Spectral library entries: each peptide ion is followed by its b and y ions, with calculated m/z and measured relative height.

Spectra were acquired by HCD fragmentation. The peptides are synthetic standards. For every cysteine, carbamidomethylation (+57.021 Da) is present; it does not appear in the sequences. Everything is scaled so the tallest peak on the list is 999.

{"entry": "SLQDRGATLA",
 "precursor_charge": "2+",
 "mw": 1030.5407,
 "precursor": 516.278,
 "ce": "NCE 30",
 "mzs": [201.1234, 203.1390, 304.1867, 364.6879, 415.2118, 416.2196, 471.7538, 600.3100, 703.3734, 728.3686, 829.4163, 831.4319, 942.5003],
 "intensities": [200, 290, 30, 40, 110, 30, 30, 20, 170, 220, 999, 509, 110],
 "ann": ["b2", "y2", "y3", "b7(2+)", "b8(2+)", "y8(2+)", "b9(2+)", "b5", "y7", "b7", "b8", "y8", "b9"]}

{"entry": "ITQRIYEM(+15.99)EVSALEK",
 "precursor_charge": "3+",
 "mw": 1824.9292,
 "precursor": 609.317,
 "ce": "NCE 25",
 "mzs": [147.1128, 215.1390, 250.1530, 276.1554, 306.6950, 388.2267, 389.2395, 452.7480, 460.2766, 461.7311, 499.2987, 526.2657, 547.3086, 590.7870, 607.7841, 612.3828, 640.3212, 646.3770, 683.8372, 742.3767, 775.4196, 806.4060, 856.9298, 904.4887, 922.4550, 1051.5240, 1180.5667, 1214.5609],
 "intensities": [64, 258, 16, 48, 32, 32, 48, 81, 48, 113, 64, 210, 419, 242, 64, 113, 48, 258, 32, 113, 306, 902, 999, 129, 97, 81, 48, 16],
 "ann": ["y1", "b2", "b4(2+)", "y2", "b5(2+)", "b6(2+)", "y3", "b7(2+)", "y4", "y8(2+)", "b4", "b8(2+)", "y5", "b9(2+)", "y10(2+)", "b5", "b10(2+)", "y6", "b11(2+)", "y12(2+)", "y7", "y13(2+)", "y14(2+)", "b7", "y8", "b8", "b9", "y10"]}

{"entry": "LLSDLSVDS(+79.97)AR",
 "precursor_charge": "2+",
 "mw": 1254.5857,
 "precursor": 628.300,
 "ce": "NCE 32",
 "mzs": [175.1190, 227.1754, 246.1561, 314.2074, 413.1544, 414.1866, 429.2344, 528.1814, 542.3184, 627.2498, 714.2818, 827.3658, 942.3928, 1029.4248, 1142.5089],
 "intensities": [130, 659, 260, 100, 80, 30, 250, 90, 40, 180, 589, 260, 220, 999, 90],
 "ann": ["y1", "b2", "y2", "b3", "y3", "y7(2+)", "b4", "y4", "b5", "y5", "y6", "y7", "y8", "y9", "y10"]}

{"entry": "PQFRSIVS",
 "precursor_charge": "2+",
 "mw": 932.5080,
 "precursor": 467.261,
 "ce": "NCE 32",
 "mzs": [106.0499, 205.1183, 226.1186, 265.1477, 308.6637, 365.2057, 373.1870, 414.7400, 529.2881, 561.3355, 616.3202, 708.4039, 729.4042, 828.4727, 836.4625],
 "intensities": [220, 180, 300, 80, 500, 569, 30, 160, 80, 90, 500, 979, 999, 140, 999],
 "ann": ["y1", "y2", "b2", "b4(2+)", "b5(2+)", "b6(2+)", "b3", "b7(2+)", "b4", "y5", "b5", "y6", "b6", "b7", "y7"]}

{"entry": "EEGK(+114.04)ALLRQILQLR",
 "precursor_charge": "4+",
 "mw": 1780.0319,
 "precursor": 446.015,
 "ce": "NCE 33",
 "mzs": [175.1190, 259.0925, 288.2030, 385.7478, 416.2616, 463.7983, 489.3157, 506.2827, 520.3404, 529.3456, 570.3120, 576.8824, 612.4009, 642.4297, 733.4699, 770.4883],
 "intensities": [260, 40, 280, 10, 969, 180, 40, 90, 999, 350, 40, 629, 949, 50, 40, 90],
 "ann": ["y1", "b2", "y2", "y6(2+)", "y3", "y7(2+)", "y11(3+)", "b8(2+)", "y8(2+)", "y4", "b9(2+)", "y9(2+)", "y10(2+)", "y5", "y11(2+)", "y6"]}

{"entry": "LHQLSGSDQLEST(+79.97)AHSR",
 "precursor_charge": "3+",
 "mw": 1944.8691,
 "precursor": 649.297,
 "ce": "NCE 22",
 "mzs": [251.1503, 262.1510, 369.6501, 379.2088, 399.2099, 434.1714, 483.7356, 490.7135, 492.2929, 540.2776, 554.7428, 604.7990, 612.2562, 648.3149, 651.2610, 684.2830, 727.7990, 738.2930, 784.3411, 842.8700, 848.3703, 867.3356, 966.4639, 980.4197],
 "intensities": [889, 150, 110, 290, 100, 70, 210, 80, 90, 180, 140, 210, 120, 90, 70, 90, 350, 240, 420, 80, 999, 250, 250, 90],
 "ann": ["b2", "y2", "y6(2+)", "b3", "y3", "y7(2+)", "b9(2+)", "y8(2+)", "b4", "b10(2+)", "y9(2+)", "b11(2+)", "y10(2+)", "b12(2+)", "y5", "y12(2+)", "y13(2+)", "y6", "y14(2+)", "b15(2+)", "y15(2+)", "y7", "b9", "y8"]}

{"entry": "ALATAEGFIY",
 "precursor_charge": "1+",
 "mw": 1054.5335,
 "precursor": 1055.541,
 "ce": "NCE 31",
 "mzs": [182.0812, 185.1284, 256.1656, 295.1652, 357.2133, 428.2504, 442.2336, 557.2930, 614.3144, 761.3828, 874.4669],
 "intensities": [117, 688, 597, 376, 830, 454, 221, 415, 999, 610, 104],
 "ann": ["y1", "b2", "b3", "y2", "b4", "b5", "y3", "b6", "b7", "b8", "b9"]}